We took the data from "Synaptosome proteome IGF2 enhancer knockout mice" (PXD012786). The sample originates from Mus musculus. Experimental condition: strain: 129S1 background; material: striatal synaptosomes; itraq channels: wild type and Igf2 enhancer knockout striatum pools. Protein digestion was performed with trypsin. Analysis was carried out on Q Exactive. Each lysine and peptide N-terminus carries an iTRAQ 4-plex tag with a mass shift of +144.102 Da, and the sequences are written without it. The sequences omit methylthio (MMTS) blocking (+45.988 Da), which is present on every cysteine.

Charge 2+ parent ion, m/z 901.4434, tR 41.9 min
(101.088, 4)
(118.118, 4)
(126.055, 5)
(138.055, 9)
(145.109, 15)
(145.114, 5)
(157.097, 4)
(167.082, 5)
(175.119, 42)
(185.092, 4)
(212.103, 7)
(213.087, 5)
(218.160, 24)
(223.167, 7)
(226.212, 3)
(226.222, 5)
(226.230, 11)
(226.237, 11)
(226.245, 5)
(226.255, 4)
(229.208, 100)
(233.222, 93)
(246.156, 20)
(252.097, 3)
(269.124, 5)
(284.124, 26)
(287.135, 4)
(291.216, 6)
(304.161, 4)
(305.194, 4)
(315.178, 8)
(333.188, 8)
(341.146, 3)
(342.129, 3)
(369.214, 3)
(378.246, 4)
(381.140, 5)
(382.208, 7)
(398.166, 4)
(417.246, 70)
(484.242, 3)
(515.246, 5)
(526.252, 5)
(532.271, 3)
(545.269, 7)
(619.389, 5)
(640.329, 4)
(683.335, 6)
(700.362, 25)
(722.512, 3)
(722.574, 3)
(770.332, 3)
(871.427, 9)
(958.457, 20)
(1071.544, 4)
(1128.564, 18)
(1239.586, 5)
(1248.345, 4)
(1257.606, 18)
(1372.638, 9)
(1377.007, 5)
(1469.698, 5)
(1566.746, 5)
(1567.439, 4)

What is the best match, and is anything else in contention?
TSPN[Deamidated]EGLSGNPADLER, secure

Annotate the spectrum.
145.109  tag ion
157.097  internal SP-CO
167.082  internal SP-H2O
175.119  y1
185.092  internal SP
212.103  internal NP
213.087  internal PN[Deamidated]
218.160  a1
246.156  b1
269.124  internal GNP
284.124  internal PAD
287.135  y2-NH3
304.161  y2
305.194  a2
315.178  b2-H2O
333.188  b2
342.129  internal PN[Deamidated]E
398.166  internal NPAD
417.246  y3
515.246  y4-NH3
526.252  internal PADLE
532.271  y4
545.269  b4
683.335  y6-NH3
700.362  y6
871.427  y8
958.457  y9
1071.544  y10
1128.564  y11
1239.586  y12-H2O
1257.606  y12
1372.638  y13
1469.698  y14

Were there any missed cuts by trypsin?
None were missed.